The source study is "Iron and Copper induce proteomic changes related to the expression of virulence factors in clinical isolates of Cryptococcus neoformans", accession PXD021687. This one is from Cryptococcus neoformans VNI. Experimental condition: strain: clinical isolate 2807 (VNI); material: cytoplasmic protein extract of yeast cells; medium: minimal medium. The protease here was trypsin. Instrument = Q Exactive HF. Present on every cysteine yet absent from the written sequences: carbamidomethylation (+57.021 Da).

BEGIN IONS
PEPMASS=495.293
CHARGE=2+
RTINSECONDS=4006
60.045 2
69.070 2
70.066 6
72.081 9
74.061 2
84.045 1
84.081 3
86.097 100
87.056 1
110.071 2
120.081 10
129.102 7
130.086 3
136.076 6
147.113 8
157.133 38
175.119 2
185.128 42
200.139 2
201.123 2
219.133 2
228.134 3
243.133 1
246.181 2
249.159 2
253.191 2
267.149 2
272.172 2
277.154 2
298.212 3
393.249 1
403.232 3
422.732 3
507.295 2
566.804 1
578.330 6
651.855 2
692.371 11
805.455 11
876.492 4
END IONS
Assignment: IALNANFVK [very high, 99%]
Mods: none
Matched intensity: 86%
Protein: Glyceraldehyde-3-phosphate dehydrogenase (CNAG_06699, J9VRH1)
Residues: 301-309
Taxon: Cryptococcus neoformans
Specificity: one end was not made by the enzyme
Peak labels: imm. V at 72.08, imm. K-NH3 at 84.08, imm. L/I at 86.10, imm. N at 87.06, imm. F at 120.08, y(1)-H2O+ at 129.10, y(1)-NH3+ at 130.09, y(1)+ at 147.11, a(2)+ at 157.13, b(2)+ at 185.13, LN-CO internal at 200.14, LN internal at 228.13, y(2)+ at 246.18, b(3)+ at 298.21, y(3)+ at 393.25, y(7)++ at 403.23, y(4)+ at 507.30, y(5)+ at 578.33, y(6)+ at 692.37, y(7)+ at 805.46, y(8)+ at 876.49